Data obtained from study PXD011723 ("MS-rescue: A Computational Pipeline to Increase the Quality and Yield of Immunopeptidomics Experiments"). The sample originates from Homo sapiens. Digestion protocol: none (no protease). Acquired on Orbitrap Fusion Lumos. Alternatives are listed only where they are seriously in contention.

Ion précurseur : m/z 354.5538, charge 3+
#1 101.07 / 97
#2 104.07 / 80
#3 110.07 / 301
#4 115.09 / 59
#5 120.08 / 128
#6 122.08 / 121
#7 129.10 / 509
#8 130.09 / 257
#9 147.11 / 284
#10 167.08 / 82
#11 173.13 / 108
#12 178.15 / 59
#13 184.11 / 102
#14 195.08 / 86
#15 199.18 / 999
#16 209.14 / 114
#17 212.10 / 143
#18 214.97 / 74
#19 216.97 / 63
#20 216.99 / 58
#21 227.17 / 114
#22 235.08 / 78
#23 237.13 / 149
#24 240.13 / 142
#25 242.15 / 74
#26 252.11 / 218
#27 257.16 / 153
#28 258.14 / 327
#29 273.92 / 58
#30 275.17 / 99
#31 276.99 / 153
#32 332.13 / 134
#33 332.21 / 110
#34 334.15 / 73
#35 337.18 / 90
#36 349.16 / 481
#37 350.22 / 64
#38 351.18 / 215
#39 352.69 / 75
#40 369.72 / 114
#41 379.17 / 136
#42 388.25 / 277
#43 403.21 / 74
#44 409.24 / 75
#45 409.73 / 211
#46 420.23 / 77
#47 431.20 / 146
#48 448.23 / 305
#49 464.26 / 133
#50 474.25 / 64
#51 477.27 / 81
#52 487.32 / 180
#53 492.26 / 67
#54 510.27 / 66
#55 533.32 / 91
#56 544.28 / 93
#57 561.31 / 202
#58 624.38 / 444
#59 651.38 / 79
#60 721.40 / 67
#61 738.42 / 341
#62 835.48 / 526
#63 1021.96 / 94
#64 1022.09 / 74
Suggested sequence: LLPNHVLQK
Certainty: firm
Other contenders: none
Mods: none; Matched intensity: 71%; Bond coverage: 7 of 8; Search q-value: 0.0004; From protein: Poly(A) polymerase alpha (PAPOLA, P51003); Position in protein: 496-504; Species: Homo sapiens; Observed mass: 1060.640 Da; Residues whose order the peaks leave open: none
Fragment ions: {"Q immonium": 101.07, "H immonium": 110.07, "y1-H2O+": 129.10, "y1-NH3+": 130.09, "y1+": 147.11, "PN-CO internal": 184.11, "a2+": 199.18, "HV-CO internal": 209.14, "PN internal": 212.10, "b2+": 227.17, "HV internal": 237.13, "LQ internal": 242.15, "NH internal": 252.11, "y2-H2O+": 257.16, "y2-NH3+": 258.14, "y2+": 275.17, "PNH internal": 349.16, "HVL internal": 350.22, "NHV internal": 351.18, "y6++": 369.72, "y3+": 388.25, "y7-NH3++": 409.73, "PNHV internal": 448.23, "NHVL internal": 464.26, "y4+": 487.32, "PNHVL internal": 561.31, "y5+": 624.38, "y6-NH3+": 721.40, "y6+": 738.42, "y7+": 835.48}